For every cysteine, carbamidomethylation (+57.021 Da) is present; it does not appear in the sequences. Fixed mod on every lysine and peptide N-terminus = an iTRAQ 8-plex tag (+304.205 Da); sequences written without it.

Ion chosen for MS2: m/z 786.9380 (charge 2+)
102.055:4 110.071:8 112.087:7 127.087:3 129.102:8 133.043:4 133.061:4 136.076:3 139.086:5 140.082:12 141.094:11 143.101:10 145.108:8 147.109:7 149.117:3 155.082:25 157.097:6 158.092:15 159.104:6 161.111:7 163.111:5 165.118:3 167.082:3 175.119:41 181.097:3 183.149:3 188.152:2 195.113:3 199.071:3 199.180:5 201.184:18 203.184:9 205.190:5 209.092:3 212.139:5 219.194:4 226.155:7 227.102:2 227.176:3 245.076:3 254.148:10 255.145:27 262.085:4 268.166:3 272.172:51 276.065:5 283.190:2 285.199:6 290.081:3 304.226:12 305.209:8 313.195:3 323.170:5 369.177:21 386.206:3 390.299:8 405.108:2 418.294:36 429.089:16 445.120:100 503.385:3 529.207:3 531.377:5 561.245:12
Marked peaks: 175.119 (y1 +R) | 272.172 (y2 +P) | 561.245 (y4 +CE) | 418.294 (b1 +L) | 531.377 (b2 +L) | 158.092 (y1-NH3) | 255.145 (y2-NH3) | 390.299 (a1) | 503.385 (a2) | 254.148 (internal PGV) | 268.166 (internal LPG) | 369.177 (internal PGVD) | 405.108 (internal DCE) | 529.207 (internal PGVDC) | 102.055 (immonium E) | 112.087 (immonium R-NH3) | 133.043 (immonium C(cam)) | 305.209 (intact tag)
Call: LLLPGVDCEPR
Posterior probability: 99%
Elemental formula: C62[13C]7H117N18[15N]O20S | Explained intensity: 41% | Measured neutral mass: 1571.861 Da | Residues the ladder does not order: L3-D7, C8-E9

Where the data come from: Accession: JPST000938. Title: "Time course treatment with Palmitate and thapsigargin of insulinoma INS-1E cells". The sample was prepared from Rattus rattus. Conditions of this sample: material: INS-1E insulinoma cells; strain: INS-1E. Proteins were subjected to digestion with trypsin. These are HCD spectra acquired on LTQ Orbitrap Velos.